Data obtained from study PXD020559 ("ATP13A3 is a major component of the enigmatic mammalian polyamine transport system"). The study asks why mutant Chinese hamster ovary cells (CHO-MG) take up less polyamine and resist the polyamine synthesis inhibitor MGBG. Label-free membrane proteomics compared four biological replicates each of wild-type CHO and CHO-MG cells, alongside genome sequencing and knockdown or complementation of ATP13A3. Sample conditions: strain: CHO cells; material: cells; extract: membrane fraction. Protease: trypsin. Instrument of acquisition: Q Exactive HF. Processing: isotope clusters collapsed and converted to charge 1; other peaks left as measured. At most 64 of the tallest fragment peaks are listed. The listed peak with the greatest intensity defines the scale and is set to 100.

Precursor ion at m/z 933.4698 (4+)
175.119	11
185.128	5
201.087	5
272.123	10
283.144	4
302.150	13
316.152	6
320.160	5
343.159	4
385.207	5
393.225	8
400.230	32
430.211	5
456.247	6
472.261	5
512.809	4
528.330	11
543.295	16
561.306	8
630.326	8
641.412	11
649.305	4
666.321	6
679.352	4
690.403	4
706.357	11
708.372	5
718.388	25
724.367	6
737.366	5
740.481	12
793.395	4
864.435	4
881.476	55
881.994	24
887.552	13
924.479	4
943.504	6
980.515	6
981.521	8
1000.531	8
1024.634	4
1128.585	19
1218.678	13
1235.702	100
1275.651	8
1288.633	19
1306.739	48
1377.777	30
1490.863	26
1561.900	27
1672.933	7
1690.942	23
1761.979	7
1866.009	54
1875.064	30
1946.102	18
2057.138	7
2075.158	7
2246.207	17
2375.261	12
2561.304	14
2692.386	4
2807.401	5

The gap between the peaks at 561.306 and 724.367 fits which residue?
The gap is 163.061, which matches tyrosine (Y), residue mass 163.063.

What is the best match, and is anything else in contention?
ATFAGLYSLDMGEEGDQAIAEALAAPNHFVLKPQR
Confidence: 99%

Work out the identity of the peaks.
y1 at 175.119, y3 at 400.230, y4 at 528.330, y5 at 641.412, y6 at 740.481, y7 at 887.552, y8^2 at 512.809, y10 at 1235.702, y11 at 1306.739, y12 at 1377.777, y13 at 1490.863, y14 at 1561.900, y15 at 1690.942, y16 at 1761.979, y17 at 1875.064, y18 at 1946.102, y21 at 2246.207, y22 at 2375.261, y24 at 2561.304, y25 at 2692.386, y26 at 2807.401, b3 at 320.160, b6 at 561.306, b7 at 724.367, b9 at 924.479, y10-NH3 at 1218.678, y15-H2O at 1672.933, y19-NH3 at 2057.138, b3-H2O at 302.150, b5-H2O at 430.211, b6-H2O at 543.295, b7-H2O at 706.357, b8-H2O at 793.395, int AI at 185.128, int AE at 201.087, int AEA at 272.123, int SLD at 316.152, int AIAE at 385.207

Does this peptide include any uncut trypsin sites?
Missed cleavages: none.